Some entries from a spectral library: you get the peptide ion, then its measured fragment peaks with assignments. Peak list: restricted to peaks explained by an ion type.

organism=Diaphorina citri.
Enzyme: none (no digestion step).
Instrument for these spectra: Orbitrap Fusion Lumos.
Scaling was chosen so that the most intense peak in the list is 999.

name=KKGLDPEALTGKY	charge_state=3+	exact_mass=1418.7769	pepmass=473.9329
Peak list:
102.055|91 [immonium E],
129.102|999 [b_2²⁺],
136.075|278 [immonium Y],
182.081|84 [y_1],
186.124|223 [int KG],
199.108|95 [int PE-CO],
215.140|58 [int LT],
227.102|169 [int PE],
257.198|29 [b_2],
287.171|151 [int TGK],
298.140|99 [int PEA],
310.176|98 [y_2],
367.197|131 [y_3],
384.714|104 [b_7²⁺],
414.238|49 [int KGLD],
420.238|82 [b_8²⁺],
439.737|72 [y_8²⁺],
468.243|265 [y_4],
524.323|73 [b_5-H2O],
525.307|62 [b_5-NH3],
542.332|204 [b_5],
581.325|160 [y_5],
652.367|149 [y_6],
751.406|114 [b_7-NH3],
768.432|80 [b_7],
781.407|46 [y_7],
839.462|109 [b_8]
Match confidence: 99%

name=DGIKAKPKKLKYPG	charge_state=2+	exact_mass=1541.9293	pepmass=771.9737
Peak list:
173.092|999 [y_2],
286.140|83 [b_3],
336.155|317 [y_3],
464.250|61 [y_4],
467.263|113 [b_5-H2O],
485.273|300 [b_5],
604.400|133 [b_11²⁺],
613.368|113 [b_6],
676.927|465 [b_12-H2O²⁺],
685.931|627 [b_12²⁺],
714.461|66 [y_13²⁺],
734.454|64 [b_13²⁺],
930.580|156 [y_8],
1058.676|74 [y_9],
1079.708|113 [b_10],
1129.698|82 [y_10],
1207.784|138 [b_11],
1370.866|140 [b_12]
Match confidence: 99%

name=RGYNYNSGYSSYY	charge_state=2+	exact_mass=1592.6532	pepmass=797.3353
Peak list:
136.076|999 [immonium Y],
182.082|106 [y_1],
345.147|134 [y_2],
384.679|26 [b_6²⁺],
447.699|101 [b_8-H2O²⁺],
491.243|32 [b_4],
654.299|37 [b_5],
768.345|43 [b_6],
912.402|191 [b_8],
1075.473|85 [b_9],
1162.491|36 [b_10],
1221.535|96 [a_11],
1231.521|173 [b_11-H2O],
1232.510|49 [b_11-NH3],
1249.527|97 [b_11]
Match confidence: 99%

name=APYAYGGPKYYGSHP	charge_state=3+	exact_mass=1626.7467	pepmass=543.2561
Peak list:
110.072|855 [immonium H],
116.071|436 [y_1],
136.076|476 [immonium Y],
141.103|553 [a_2],
169.098|329 [b_2],
253.131|93 [y_2],
332.160|219 [b_3],
487.225|123 [y_13³⁺],
487.561|134 [y_13³⁺ M+1],
519.579|937 [y_14³⁺],
531.755|72 [y_10²⁺],
560.250|74 [y_5],
613.287|270 [y_11²⁺],
648.806|578 [y_12²⁺],
721.329|120 [y_13-H2O²⁺],
721.833|132 [y_13-NH3²⁺],
723.316|92 [y_6],
730.338|999 [y_13²⁺],
778.867|148 [y_14²⁺],
779.365|207 [y_14²⁺ M+1],
1062.495|65 [y_10],
1207.559|114 [y_11-H2O]
Match confidence: 99%